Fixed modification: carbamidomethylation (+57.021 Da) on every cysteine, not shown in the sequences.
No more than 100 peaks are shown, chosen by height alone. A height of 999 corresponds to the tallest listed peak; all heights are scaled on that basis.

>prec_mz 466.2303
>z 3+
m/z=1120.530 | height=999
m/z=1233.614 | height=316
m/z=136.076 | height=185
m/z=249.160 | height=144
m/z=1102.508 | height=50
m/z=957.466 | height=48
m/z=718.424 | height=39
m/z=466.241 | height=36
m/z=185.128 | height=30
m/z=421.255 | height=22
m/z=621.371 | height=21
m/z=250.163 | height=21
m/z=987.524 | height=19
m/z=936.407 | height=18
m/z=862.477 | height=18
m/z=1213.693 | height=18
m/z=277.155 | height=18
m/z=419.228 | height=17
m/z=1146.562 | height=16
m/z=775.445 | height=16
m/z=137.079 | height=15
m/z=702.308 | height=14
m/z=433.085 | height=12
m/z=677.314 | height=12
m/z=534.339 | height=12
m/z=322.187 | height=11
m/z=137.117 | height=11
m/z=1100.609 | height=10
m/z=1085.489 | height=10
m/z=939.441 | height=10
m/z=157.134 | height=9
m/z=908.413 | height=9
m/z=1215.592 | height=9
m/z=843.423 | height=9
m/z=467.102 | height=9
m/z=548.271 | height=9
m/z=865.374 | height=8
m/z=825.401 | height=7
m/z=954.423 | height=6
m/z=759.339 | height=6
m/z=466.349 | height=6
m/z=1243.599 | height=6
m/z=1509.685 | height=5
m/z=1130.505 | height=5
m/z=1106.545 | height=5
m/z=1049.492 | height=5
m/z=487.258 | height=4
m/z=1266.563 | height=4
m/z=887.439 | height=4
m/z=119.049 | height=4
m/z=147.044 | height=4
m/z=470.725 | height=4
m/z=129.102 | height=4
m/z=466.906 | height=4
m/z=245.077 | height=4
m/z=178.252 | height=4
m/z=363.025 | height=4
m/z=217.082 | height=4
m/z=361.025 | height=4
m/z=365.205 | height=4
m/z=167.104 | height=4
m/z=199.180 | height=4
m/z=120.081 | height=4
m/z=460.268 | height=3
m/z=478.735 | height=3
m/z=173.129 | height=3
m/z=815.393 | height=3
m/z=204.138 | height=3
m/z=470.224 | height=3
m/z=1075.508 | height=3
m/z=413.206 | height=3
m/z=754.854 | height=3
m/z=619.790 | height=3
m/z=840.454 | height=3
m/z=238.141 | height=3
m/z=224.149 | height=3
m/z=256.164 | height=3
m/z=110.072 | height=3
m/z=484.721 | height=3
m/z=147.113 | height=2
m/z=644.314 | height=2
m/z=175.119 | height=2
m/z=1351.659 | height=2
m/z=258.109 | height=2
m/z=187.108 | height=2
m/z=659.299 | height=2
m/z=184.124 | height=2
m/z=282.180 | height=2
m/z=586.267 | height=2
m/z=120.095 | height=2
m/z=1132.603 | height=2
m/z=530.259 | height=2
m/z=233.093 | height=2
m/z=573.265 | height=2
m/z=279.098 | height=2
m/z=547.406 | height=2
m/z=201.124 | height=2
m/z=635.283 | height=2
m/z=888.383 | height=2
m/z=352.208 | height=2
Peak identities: {"185.128": "y1", "256.164": "y2", "419.228": "y3", "548.271": "y4", "677.314": "y5", "843.423": "y6", "957.466": "y7", "1120.530": "y8", "1233.614": "y9", "277.155": "b2", "530.259": "y4-H2O", "659.299": "y5-H2O", "413.206": "y6-H2O^2", "470.725": "y7-NH3^2", "249.160": "a2", "573.265": "internal-YNR[Label:13C(6)15N(4)]E", "136.076": "immonium Y", "137.079": "immonium Y iso1", "250.163": "a2 iso1"}
Matches:
- YIYNR[Label:13C(6)15N(4)]EEYAR[Label:13C(6)15N(4)] (confidence 99%)
Modifications: a heavy SILAC label on R5 and a heavy SILAC label on R10
Molecular formula: C50[13C]12H89N9[15N]8O19
Intensity explained: 75%
Backbone bonds with an ion: 9 of 9
Protein: HLA class II histocompatibility antigen, DQ beta 1 chain (HLA-DQB1, P01920)
Residues: 62-71
Taxon: Homo sapiens
Neutral mass: 1395.669 Da
Order not shown by the fragments: none

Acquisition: This sample is of Homo sapiens origin. Sample conditions: strain: Jurkat T cells with heavy-labelled Raji B cells; material: PD-1-OST affinity-purified complexes from cell lysate; extract: Strep-Tactin affinity purification. Digestion was done with trypsin. Analysis was carried out on Orbitrap Fusion Lumos. Fragment peaks have been charge-reduced to 1+ wherever their charge could be determined.